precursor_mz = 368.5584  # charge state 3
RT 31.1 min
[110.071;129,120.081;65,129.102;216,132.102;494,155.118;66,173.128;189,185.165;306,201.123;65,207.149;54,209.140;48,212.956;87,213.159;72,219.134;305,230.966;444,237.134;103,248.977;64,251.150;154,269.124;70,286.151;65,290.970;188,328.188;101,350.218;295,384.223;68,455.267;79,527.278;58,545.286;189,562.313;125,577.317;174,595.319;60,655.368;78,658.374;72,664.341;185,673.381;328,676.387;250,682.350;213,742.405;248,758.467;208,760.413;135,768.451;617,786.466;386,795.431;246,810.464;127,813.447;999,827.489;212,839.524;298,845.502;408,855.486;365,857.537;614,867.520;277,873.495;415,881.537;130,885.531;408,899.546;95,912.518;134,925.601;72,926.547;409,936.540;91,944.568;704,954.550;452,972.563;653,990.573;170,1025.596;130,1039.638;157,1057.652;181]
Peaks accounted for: 132.102 = y1, 201.123 = y2-H2O, 219.134 = y2, 269.124 = b2-NH3, 286.151 = b2, 328.188 = b5-H2O++, 527.278 = b4-H2O, 545.286 = b4, 655.368 = b5-H2O, 673.381 = b5, 758.467 = a6, 768.451 = b6-H2O, 786.466 = b6, 857.537 = a7, 867.520 = b7-H2O, 885.531 = b7, 944.568 = a8, 954.550 = b8-H2O, 972.563 = b8
Proposed sequence: ERMKKLVSI (confident)
Modified residues: none
Formula: C48H90N14O13S
Calculated monoisotopic mass: 1102.6533 Da
Precursor mass error: +0.1 ppm
From protein: UDP-N-acetylglucosamine--peptide N-acetylglucosaminyltransferase 110 kDa subunit (OGT, O15294)
Organism: Homo sapiens
Precursor neutral mass: 1102.653 Da
Order not fixed by the main ion series: E1-R2, M3-K4

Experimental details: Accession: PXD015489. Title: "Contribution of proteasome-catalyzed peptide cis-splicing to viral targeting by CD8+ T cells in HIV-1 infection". Species: Homo sapiens. Recorded for this sample: strain: C8166; material: T cell line cells; treatment: uninfected; extract: HLA class I-bound peptides (W6/32 immunoprecipitation). There was no protease digestion in this experiment. Instrument | Orbitrap Fusion Lumos.